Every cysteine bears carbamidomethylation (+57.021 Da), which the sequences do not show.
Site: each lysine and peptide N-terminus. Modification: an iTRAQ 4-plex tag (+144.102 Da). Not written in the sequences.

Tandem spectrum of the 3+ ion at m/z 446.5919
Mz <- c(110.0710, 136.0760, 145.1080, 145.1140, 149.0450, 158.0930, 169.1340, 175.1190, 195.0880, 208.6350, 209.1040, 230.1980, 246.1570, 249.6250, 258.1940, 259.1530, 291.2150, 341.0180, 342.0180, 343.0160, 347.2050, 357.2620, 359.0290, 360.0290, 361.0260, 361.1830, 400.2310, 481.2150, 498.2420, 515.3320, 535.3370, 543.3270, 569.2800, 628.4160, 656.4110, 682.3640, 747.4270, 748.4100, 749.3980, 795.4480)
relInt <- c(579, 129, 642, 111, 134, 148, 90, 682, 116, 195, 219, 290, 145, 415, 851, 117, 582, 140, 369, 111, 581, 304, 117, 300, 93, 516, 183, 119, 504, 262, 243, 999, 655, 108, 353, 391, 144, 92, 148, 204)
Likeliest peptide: TTPVLLAHGER (near certain)
Modifications: only the fixed ones; Formula: C56[13C]3H100N17[15N]O17; Calculated mass: 1336.7585 Da; Explained intensity: 62%; Backbone bonds with an ion: 8 of 10; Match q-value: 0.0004; Protein match: 26S proteasome non-ATPase regulatory subunit 2 (Psmd2, Q8VDM4); Species: Mus musculus; Precursor neutral mass: 1336.754 Da; Cleavage: one end was not made by the enzyme; Stretches of unproven order: P3-V4, G9-E10
Peak annotations: 110.0710 Imm-H, 145.1080 intact tag, 158.0930 y1-NH3, 175.1190 y1, 195.0880 int HG, 209.1040 int AH, 246.1570 b1, 249.6250 y4^2, 347.2050 b2, 361.1830 y3, 481.2150 y4-NH3, 498.2420 y4, 515.3320 a4, 543.3270 b4, 569.2800 y5, 628.4160 a5, 656.4110 b5, 682.3640 y6, 795.4480 y7

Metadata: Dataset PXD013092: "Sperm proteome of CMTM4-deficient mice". Material from Mus musculus was analysed. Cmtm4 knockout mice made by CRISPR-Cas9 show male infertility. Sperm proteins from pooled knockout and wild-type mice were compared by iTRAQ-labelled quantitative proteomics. Sample conditions: material: sperm; itraq mix: Cmtm4 knockout and wild type. Proteolytic enzyme: trypsin. Run on Q Exactive.